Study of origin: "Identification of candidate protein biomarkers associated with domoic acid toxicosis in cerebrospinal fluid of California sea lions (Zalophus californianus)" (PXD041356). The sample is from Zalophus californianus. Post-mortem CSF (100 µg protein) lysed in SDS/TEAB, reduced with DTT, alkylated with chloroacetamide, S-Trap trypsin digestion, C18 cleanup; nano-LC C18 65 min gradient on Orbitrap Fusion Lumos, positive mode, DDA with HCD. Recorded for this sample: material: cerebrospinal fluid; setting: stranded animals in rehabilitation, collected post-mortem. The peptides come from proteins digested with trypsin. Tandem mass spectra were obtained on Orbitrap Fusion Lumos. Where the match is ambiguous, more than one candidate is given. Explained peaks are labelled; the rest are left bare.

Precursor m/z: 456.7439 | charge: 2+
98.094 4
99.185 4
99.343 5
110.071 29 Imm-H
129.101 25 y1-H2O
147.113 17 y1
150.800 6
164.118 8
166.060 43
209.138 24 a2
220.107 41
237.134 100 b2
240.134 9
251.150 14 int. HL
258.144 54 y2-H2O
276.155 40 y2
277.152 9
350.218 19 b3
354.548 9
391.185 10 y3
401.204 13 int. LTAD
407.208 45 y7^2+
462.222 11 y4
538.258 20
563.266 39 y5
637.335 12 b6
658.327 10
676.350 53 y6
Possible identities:
- VHLTADEK | 99%
Modified residues: none; Formula: C39H65N11O14; Calculated monoisotopic mass: 911.4712 Da; Precursor mass error: +2.2 ppm; Intensity explained: 75%; Bond coverage: 7 of 7; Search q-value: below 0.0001